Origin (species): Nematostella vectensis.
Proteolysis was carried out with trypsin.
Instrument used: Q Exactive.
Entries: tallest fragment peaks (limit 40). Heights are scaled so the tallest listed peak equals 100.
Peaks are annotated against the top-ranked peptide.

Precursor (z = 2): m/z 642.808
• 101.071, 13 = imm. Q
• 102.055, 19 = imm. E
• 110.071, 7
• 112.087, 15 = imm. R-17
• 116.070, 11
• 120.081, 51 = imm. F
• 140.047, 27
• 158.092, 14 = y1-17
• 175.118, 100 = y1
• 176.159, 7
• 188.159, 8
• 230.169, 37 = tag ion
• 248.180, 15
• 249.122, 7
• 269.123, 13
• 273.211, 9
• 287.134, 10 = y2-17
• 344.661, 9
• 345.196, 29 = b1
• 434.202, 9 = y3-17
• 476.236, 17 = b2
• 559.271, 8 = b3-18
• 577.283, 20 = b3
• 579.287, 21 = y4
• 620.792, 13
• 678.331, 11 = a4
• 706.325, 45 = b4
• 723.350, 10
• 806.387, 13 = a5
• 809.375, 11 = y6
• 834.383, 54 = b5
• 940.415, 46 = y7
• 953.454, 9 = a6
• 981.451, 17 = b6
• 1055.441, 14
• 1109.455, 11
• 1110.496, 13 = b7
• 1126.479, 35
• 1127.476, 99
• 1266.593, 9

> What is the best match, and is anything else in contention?
[TMT6plex]-DMTEQFER
Certainty: 0.99

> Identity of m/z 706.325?
Ion: b4. m/z: 706.325. Corresponds to the first 4 residues (DMTE), charge 1+.

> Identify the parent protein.
Protein kinase C and casein kinase substrate in neurons protein 1 (NEMVEDRAFT_v1g229120, A7S0K6), residues 227 to 234.

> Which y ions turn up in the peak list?
y1, y4, y6 and y7.

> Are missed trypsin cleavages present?
Zero.